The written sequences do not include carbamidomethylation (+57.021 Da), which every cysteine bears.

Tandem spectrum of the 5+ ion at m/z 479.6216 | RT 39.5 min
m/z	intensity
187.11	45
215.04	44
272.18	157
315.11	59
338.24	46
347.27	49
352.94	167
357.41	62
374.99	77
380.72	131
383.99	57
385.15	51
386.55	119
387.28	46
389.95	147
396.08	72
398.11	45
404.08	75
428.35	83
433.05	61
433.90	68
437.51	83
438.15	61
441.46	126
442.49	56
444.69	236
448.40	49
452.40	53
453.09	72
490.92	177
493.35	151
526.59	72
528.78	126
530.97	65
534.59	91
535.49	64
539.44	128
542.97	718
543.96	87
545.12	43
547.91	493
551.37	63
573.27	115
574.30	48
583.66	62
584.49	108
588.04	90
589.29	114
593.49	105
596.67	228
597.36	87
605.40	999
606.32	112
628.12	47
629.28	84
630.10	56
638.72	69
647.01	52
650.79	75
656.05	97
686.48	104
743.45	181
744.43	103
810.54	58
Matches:
- THM(ox)QDLKDVTN(deam)NVHYENYR 0.75
- THM(ox)QDLKDVTNN(deam)VHYENYR 0.20
The site of the modification is ambiguous.
Fragment ions (first sequence): y2 (338.24), y6^2 (441.46), y7^2 (490.92), b8^2 (493.35), b9^2 (542.97), y8^2 (547.91), b10-18^2 (584.49), b10^2 (593.49), y9^2 (605.40), b5 (629.28), b11^2 (650.79), y10^2 (656.05), b17^3 (686.48)

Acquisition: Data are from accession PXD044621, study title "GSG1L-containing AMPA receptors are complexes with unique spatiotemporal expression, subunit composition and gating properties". The sample material stems from Rattus norvegicus. The study characterises AMPA receptor complexes containing the auxiliary subunit GSG1L in rat brain. GSG1L-containing complexes were affinity purified from solubilized brain membranes of wild-type rats with three anti-GSG1L antibodies, with GSG1L knockout brain as negative control, and co-purified proteins were quantified by LC-MS/MS. Recorded for this sample: material: brain membranes; extract: affinity purified protein complexes, in-gel tryptic digest. The sample was digested using trypsin. Instrument for these spectra: LTQ Orbitrap Elite. The fragment scans are low resolution (about ±0.5 m/z).